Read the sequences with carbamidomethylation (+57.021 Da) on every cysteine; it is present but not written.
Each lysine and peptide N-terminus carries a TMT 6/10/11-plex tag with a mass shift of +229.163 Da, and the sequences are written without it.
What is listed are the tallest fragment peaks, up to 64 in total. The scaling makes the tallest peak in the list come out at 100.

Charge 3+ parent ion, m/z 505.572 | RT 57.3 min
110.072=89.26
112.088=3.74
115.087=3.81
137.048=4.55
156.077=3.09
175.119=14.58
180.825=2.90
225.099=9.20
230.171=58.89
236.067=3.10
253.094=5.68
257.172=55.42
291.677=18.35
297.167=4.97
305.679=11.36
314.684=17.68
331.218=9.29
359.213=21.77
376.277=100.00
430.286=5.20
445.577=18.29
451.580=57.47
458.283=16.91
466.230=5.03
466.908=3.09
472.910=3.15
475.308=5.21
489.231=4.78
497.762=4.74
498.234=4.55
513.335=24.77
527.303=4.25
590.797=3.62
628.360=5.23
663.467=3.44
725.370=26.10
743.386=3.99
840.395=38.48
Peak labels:
376.277: y1 +K
513.335: y2 +H
257.172: y2(2+)
628.360: y3 +D
314.684: y3(2+)
743.386: y4 +D
359.213: b1 +E
458.283: b2 +V
305.679: y3-H2O(2+)
725.370: y4-H2O
527.303: b3-H3PO4
331.218: a1
430.286: a2
472.910: prec-H3PO4(3+)
225.099: int DH-CO
253.094: int DH
110.072: imm H
230.171: whole tag
Potential peptides:
1) EVS(ph)M(ox)DDHK, probability 0.99
Elemental formula: C54[13C]8H102N13[15N]2O24PS; Intensity explained: 69%; Bonds covered: 6 of 7; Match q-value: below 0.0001; Taxon: Mus musculus; Order not shown by the fragments: S3-M4

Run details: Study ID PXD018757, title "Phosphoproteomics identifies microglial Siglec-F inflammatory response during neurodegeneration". Sampled organism(s): Mus musculus. Sample conditions: method: TMT labelled, phosphopeptide enrichment, LC-MS/MS. The digest was prepared with trypsin. The peptide ions were fragmented by HCD.